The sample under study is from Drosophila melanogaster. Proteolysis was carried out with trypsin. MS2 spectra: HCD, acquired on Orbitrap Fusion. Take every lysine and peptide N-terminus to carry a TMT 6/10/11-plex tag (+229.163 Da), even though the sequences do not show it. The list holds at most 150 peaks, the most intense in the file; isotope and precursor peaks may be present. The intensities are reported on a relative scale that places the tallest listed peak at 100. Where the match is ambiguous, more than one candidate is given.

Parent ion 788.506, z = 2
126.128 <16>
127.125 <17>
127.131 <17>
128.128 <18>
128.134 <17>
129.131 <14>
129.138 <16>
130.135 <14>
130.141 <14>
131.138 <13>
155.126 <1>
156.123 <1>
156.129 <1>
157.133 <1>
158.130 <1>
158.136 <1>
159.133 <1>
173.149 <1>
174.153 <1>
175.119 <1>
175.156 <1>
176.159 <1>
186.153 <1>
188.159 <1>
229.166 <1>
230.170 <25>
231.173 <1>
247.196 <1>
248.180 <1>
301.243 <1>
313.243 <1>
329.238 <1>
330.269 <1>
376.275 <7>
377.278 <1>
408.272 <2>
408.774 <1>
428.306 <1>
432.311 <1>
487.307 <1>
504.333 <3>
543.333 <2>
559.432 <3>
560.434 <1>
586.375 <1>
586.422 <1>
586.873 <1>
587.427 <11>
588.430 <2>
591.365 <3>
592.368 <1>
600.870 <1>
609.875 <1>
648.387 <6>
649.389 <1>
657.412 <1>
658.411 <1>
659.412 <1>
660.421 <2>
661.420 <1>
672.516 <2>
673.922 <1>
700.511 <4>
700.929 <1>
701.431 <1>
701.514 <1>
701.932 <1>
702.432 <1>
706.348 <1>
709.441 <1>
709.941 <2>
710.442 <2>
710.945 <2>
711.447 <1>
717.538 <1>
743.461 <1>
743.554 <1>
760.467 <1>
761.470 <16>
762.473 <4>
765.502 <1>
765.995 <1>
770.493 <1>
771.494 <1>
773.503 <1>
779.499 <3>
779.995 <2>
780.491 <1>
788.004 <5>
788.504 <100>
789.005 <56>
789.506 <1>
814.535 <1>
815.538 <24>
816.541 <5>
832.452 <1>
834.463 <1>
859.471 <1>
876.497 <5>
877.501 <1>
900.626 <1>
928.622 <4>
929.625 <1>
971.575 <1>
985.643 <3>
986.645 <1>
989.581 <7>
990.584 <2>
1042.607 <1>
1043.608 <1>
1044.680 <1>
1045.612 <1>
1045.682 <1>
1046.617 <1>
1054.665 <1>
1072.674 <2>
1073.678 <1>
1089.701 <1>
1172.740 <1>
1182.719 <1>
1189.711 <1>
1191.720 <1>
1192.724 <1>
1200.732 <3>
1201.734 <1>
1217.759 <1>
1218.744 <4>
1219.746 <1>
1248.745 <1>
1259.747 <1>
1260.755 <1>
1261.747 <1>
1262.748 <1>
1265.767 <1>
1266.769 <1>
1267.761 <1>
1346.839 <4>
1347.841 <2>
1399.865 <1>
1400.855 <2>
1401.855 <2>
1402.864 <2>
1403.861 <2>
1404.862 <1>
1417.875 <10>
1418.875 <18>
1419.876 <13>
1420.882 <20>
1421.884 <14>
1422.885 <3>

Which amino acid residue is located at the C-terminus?
Lysine, symbol K.

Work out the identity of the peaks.
y1: 376.275
y2: 504.333
y3: 591.365
y4: 648.387
y5: 761.470
y6: 876.497
y7: 989.581
b1: 587.427
b2: 700.511
b3: 815.538
b4: 928.622
b5: 985.643
b6: 1072.674
b7: 1200.732
b7^2+: 600.870
y2-17: 487.307
y5-18: 743.461
y6-17: 859.471
y7-18: 971.575
b6-18: 1054.665
b7-18: 1182.719
a1: 559.432
a2: 672.516
a4: 900.626
a6: 1044.680
a7: 1172.740
prec-18^2+: 779.499
prec^2+: 788.504
cleaved tag: 230.170
tag reporter: 126.128
tag reporter: 127.125
tag reporter: 127.131
tag reporter: 128.128
tag reporter: 128.134
tag reporter: 129.131
tag reporter: 129.138
tag reporter: 130.135
tag reporter: 130.141
tag reporter: 131.138
cleaved tag M+1: 231.173
y1 M+1: 377.278
a1 M+1: 560.434
b1 M+1: 588.430
y3 M+1: 592.368
y4 M+1: 649.389
b2 M+1: 701.514
y5 M+1: 762.473
prec-18^2+ M+1: 779.995
prec-18^2+ M+2: 780.491
prec^2+ M+1: 789.005
prec^2+ M+2: 789.506
b3 M+1: 816.541
y6 M+1: 877.501
b4 M+1: 929.625
b5 M+1: 986.645
y7 M+1: 990.584
a6 M+1: 1045.682
b6 M+1: 1073.678
b7 M+1: 1201.734

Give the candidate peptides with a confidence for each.
KLDLGSQK
Confidence: 99%

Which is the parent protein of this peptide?
LD11952p (CG7675-RB, D0IQ98), residues 143 to 150; the same sequence is also encoded elsewhere (other genes: 1).